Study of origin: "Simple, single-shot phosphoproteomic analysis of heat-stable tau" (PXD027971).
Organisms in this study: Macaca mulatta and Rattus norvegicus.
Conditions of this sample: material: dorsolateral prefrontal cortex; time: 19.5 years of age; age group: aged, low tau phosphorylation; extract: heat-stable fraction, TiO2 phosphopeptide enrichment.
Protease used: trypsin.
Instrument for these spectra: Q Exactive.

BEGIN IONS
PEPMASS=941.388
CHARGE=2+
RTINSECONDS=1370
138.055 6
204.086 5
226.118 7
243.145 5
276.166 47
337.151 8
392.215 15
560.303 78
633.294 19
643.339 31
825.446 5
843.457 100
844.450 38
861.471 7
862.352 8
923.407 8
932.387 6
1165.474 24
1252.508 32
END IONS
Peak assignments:
ion	m/z
y2 +TR	276.166
y6	633.294
y9 +GGD	862.352
y12 +SSE	1165.474
y13 +S	1252.508
precursor-H2O^2+	932.387
Peptide call: EEENKSSSEGGDAGNDTR, probable
Mods: none; Chemical formula: C70H112N24O37; Calculated monoisotopic mass: 1880.7620 Da; Share of listed intensity explained: 30%; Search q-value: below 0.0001; Order not fixed by the main ion series: E1-K5, S7-E9, G10-D12, A13-D16, T17-R18